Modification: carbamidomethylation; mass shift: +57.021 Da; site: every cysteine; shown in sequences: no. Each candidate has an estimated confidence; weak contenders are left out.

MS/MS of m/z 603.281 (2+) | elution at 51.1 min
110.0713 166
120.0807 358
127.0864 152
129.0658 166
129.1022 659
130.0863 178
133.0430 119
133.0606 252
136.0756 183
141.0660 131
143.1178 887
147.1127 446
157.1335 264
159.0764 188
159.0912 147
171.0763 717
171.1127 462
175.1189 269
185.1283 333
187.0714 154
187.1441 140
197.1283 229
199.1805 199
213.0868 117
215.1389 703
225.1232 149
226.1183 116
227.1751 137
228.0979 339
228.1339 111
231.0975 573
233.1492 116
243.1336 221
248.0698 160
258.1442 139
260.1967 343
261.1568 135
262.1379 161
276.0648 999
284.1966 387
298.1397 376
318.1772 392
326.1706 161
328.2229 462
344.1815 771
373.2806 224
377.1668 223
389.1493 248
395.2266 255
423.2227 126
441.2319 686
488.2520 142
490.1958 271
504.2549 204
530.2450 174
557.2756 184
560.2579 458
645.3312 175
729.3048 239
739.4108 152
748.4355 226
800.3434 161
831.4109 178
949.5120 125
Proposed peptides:
  GESTWNLENR, probability 0.70
Peak labels:
110.0713 166 none
120.0807 358 none
127.0864 152 none
129.0658 166 none
129.1022 659 none
130.0863 178 none
133.0430 119 none
133.0606 252 none
136.0756 183 none
141.0660 131 none
143.1178 887 none
147.1127 446 none
157.1335 264 none
159.0764 188 a2
159.0912 147 immonium W
171.0763 717 none
171.1127 462 none
175.1189 269 y1
185.1283 333 none
187.0714 154 b2
187.1441 140 none
197.1283 229 none
199.1805 199 none
213.0868 117 none
215.1389 703 none
225.1232 149 none
226.1183 116 none
227.1751 137 none
228.0979 339 none
228.1339 111 none
231.0975 573 none
233.1492 116 none
243.1336 221 none
248.0698 160 none
258.1442 139 none
260.1967 343 none
261.1568 135 none
262.1379 161 none
276.0648 999 none
284.1966 387 none
298.1397 376 none
318.1772 392 none
326.1706 161 none
328.2229 462 none
344.1815 771 none
373.2806 224 none
377.1668 223 none
389.1493 248 none
395.2266 255 none
423.2227 126 none
441.2319 686 none
488.2520 142 none
490.1958 271 none
504.2549 204 none
530.2450 174 none
557.2756 184 none
560.2579 458 none
645.3312 175 y5
729.3048 239 none
739.4108 152 none
748.4355 226 none
800.3434 161 none
831.4109 178 y6
949.5120 125 none

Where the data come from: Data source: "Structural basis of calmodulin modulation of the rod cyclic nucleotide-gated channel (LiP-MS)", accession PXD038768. The origin of the sample is Bos taurus. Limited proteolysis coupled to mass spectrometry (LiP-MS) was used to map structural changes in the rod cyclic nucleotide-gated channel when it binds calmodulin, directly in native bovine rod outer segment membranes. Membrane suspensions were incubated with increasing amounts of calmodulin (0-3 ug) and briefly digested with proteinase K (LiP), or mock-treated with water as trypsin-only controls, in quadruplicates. The proteins were cleaved with trypsin. Acquired on Orbitrap Exploris 480 with HCD.